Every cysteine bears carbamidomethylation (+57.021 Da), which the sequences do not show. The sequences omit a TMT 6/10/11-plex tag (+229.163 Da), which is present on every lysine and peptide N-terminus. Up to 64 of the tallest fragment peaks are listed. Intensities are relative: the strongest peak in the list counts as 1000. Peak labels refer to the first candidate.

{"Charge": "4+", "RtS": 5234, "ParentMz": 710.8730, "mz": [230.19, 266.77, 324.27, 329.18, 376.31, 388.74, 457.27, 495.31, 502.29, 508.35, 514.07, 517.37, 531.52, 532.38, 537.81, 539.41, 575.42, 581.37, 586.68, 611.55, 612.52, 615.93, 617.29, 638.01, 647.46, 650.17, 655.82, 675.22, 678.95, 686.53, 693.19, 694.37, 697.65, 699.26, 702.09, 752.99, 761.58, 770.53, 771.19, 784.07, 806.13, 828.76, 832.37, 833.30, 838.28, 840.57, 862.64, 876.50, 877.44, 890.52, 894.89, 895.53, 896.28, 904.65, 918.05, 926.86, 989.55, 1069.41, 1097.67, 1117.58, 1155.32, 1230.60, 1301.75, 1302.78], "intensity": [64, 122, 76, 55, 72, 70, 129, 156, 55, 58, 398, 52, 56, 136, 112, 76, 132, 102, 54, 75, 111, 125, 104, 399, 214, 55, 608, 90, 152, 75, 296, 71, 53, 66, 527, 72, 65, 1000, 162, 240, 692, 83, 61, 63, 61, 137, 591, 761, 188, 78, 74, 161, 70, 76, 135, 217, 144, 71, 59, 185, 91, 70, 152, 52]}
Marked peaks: 266.77: y2 2+; 324.27: y3 2+; 329.18: b1; 376.31: y1; 388.74: y4 2+; 457.27: b2; 495.31: b7 2+; 514.07: y10 3+; 517.37: y6 2+; 532.38: y2; 537.81: y11 3+; 575.42: y12 3+; 581.37: y7 2+; 615.93: b9 2+; 617.29: b3; 638.01: y8 2+; 647.46: y3; 655.82: y14 3+; 702.09: y9 2+; 770.53: y10 2+; 784.07: b12 2+; 806.13: y11 2+; 840.57: b13 2+; 862.64: y12 2+; 876.50: b6; 877.44: b6 iso1; 895.53: b14-H2O 2+; 904.65: b14 2+; 926.86: y13 2+; 989.55: b7; 1069.41: y16 2+; 1097.67: b17 2+; 1117.58: b8; 1155.32: b18 2+; 1230.60: b9; 1301.75: b10; 1302.78: b10 iso1
First choice: VQCSGDLQLAHQLQQEEDRK
Confidence: 99%
Mods: only the fixed ones
Theoretical neutral mass: 2839.4652 Da
Precursor error: -0.8 ppm
Intensity explained: 78%
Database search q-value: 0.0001
From protein: Zinc finger-containing ubiquitin peptidase 1 (ZUP1, Q96AP4)
Location: 228-247
Protein's organism: Homo sapiens
Measured neutral mass: 2839.463 Da

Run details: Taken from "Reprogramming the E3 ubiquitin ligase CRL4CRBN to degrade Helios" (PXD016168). The sample derives from Homo sapiens. Recorded for this sample: run type: fraction series; strain: Jurkat; material: cells; health: T-cell acute lymphoblastic leukemia cell line; time: 4 hours; tmt channels: vehicle (DMSO) x3, ALV1 1 µM, ALV2 1 µM; fraction: 21. Enzymatic digestion was performed using trypsin. MS2 spectra: CID, acquired on Orbitrap Fusion Lumos. Low-resolution MS/MS; allow 0.5 m/z on fragment masses.